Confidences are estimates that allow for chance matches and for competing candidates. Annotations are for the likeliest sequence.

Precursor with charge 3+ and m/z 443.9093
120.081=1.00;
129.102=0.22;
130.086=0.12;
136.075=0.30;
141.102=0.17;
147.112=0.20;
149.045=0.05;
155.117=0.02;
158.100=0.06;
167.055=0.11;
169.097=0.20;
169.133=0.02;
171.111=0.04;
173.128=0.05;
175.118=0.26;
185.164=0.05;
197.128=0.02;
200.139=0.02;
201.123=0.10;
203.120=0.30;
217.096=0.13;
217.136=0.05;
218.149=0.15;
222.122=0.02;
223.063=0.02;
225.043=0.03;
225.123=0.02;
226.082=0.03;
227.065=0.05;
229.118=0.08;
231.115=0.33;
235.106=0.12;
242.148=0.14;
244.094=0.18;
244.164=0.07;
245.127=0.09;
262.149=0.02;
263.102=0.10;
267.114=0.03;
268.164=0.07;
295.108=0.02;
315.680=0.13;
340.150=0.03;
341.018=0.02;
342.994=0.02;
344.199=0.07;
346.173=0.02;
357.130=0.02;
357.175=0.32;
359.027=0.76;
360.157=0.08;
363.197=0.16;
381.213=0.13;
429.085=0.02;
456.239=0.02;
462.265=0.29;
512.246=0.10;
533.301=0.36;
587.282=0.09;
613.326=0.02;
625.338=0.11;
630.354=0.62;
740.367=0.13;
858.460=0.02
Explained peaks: y1 (175.118), a2 (203.120), b2 (231.115), y2 (262.149), internal PAV (268.164), y6(2+) (315.680), b3 (344.199), y3-NH3 (346.173), internal IQD (357.175), y3 (363.197), y4 (462.265), y5 (533.301), b5 (587.282), y6-NH3 (613.326), y6 (630.354), y8 (858.460)
Rank 1: MVIQDIPAVTSR
Match confidence: 0.99
Close rivals: n/a
Modified residues: none
Calculated mass: 1328.7122 Da
Mass error: -4.6 ppm
Cleavages seen: 10 of 11
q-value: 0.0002
Protein: Doublesex- and mab-3-related transcription factor 1 (Dmrt1, Q9QZ59)
Protein positions: 181-192
Organism: Mus musculus
Order not shown by the fragments: M1-V2

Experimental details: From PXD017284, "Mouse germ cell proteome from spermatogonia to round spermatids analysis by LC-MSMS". The analysed material came from Mus musculus. Proteomic profiling of mouse male germ cells isolated at nine sub-stages of spermatogenesis, from spermatogonia through meiosis to round spermatids. Each sample's peptides were split into five high-pH fractions and each fraction was analysed three times. Conditions of this sample: material: male germ cells; fraction: fraction 3. Protein digestion was performed with trypsin. MS/MS on Q Exactive HF, fragmentation by HCD.